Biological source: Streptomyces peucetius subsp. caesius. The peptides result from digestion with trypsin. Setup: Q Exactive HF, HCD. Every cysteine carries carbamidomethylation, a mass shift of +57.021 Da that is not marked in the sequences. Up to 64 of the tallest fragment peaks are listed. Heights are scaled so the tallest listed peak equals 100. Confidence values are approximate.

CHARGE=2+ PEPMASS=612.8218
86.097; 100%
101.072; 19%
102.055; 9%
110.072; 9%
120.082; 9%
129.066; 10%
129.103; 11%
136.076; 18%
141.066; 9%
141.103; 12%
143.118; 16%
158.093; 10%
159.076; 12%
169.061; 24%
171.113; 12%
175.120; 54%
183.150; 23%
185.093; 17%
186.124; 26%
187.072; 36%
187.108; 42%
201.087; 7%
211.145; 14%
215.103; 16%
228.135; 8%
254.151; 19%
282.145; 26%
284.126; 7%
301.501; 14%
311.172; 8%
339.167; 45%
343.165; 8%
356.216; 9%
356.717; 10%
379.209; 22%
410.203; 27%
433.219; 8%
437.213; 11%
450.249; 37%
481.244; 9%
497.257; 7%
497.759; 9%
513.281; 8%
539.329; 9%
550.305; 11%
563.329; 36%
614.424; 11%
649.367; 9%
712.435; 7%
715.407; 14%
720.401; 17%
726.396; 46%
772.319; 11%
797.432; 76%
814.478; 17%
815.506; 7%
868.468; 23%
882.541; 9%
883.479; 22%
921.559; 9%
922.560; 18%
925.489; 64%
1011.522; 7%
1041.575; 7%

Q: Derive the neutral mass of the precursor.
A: First m/z − 1.00728, then × 2: 1223.629 Da.

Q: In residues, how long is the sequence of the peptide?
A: A total of 12 residues.

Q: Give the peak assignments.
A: 175.12 (y1) | 379.21 (y3) | 450.25 (y4) | 563.33 (y5) | 726.40 (y6) | 797.43 (y7) | 868.47 (y8) | 925.49 (y9) | 187.07 (b2) | 158.09 (y1-NH3) | 433.22 (y4-NH3) | 169.06 (b2-H2O) | 282.15 (b3-H2O) | 339.17 (b4-H2O) | 410.20 (b5-H2O) | 481.24 (b6-H2O) | 102.06 (a1) | 159.08 (a2) | 101.07 (internal GA-CO) | 129.07 (internal GA) | 143.12 (internal GL-CO) | 171.11 (internal GL) | 228.14 (internal GLG) | 86.10 (imm L/I) | 120.08 (imm F) | 136.08 (imm Y)

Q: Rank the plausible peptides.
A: EGLGAAYLAGFR, 0.99
Likely interfering peptide: DVQYAVLFDR (2+, m/z 613.32): 215.10 (b2) | 343.17 (b3) | 437.21 (y3) | 649.37 (y5) | 720.40 (y6) | 1011.52 (y8)